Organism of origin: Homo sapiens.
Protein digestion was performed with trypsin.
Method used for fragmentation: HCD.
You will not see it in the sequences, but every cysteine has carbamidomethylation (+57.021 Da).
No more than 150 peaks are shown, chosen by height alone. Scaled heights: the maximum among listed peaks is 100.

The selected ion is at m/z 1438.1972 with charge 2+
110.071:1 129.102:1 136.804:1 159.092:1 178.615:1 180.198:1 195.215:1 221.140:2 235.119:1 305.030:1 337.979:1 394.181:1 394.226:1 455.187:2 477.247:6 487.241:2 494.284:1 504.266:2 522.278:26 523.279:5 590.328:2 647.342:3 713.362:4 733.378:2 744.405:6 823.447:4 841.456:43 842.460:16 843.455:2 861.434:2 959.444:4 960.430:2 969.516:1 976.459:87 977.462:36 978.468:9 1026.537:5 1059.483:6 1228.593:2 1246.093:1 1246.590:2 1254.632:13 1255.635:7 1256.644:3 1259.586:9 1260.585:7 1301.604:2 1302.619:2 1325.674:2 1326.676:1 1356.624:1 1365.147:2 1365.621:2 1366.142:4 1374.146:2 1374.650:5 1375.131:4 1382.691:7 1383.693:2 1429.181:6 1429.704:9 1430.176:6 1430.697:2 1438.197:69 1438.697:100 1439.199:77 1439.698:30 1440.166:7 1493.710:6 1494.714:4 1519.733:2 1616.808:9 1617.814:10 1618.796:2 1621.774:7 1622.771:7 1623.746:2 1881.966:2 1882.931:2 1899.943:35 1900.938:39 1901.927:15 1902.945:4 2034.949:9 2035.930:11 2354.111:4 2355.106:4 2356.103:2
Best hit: KQQHPGGGADPWPHGAPMGGAPPGLGSWK
Chance of being right: 0.99
Modifications: none
Elemental formula: C129H187N39O35S
Precursor mass error: +0.9 ppm
Source protein: Uronyl 2-sulfotransferase (UST, Q9Y2C2)
Position in protein: 4-32
Species: Homo sapiens
Annotated peaks: H immonium at 110.071; y1-H2O at 129.102; W immonium at 159.092; internal-HP at 235.119; internal-QQH at 394.181; internal-PGGGAD at 455.187; y4 at 477.247; a4 at 494.284; b4-H2O at 504.266; b4 at 522.278; b4 M+1 at 523.279; y5 at 590.328; y6 at 647.342; b7 at 733.378; y7 at 744.405; y8-H2O at 823.447; y8 at 841.456; y8 M+1 at 842.460; b9 at 861.434; b10-NH3 at 959.444; y10 at 969.516; b10 at 976.459; b10 M+1 at 977.462; b10 M+2 at 978.468; y11 at 1026.537; b26 2+ at 1228.593; y26 2+ at 1246.093; y26 2+ M+1 at 1246.590; y13 at 1254.632; y13 M+1 at 1255.635; y13 M+2 at 1256.644; b12 at 1259.586; b12 M+1 at 1260.585; y27-NH3 2+ at 1301.604; y14 at 1325.674; y14 M+1 at 1326.676; b13 at 1356.624; b28 2+ at 1365.147; y28-NH3 2+ at 1365.621; y28 2+ at 1374.146; y28 2+ M+1 at 1374.650; y15 at 1382.691; y15 M+1 at 1383.693; prec-H2O 2+ at 1429.181; prec-NH3 2+ at 1429.704; prec 2+ at 1438.197; prec 2+ M+1 at 1438.697; prec 2+ M+2 at 1439.199; prec 2+ M+3 at 1439.698; b14 at 1493.710; b14 M+1 at 1494.714; y16 at 1519.733; y17 at 1616.808; y17 M+1 at 1617.814; b16 at 1621.774; b16 M+1 at 1622.771; y19-NH3 at 1882.931; y19 at 1899.943; y19 M+1 at 1900.938; y19 M+2 at 1901.927; y19 M+3 at 1902.945; b21 at 2034.949; y25 at 2354.111; y25 M+1 at 2355.106; y25 M+2 at 2356.103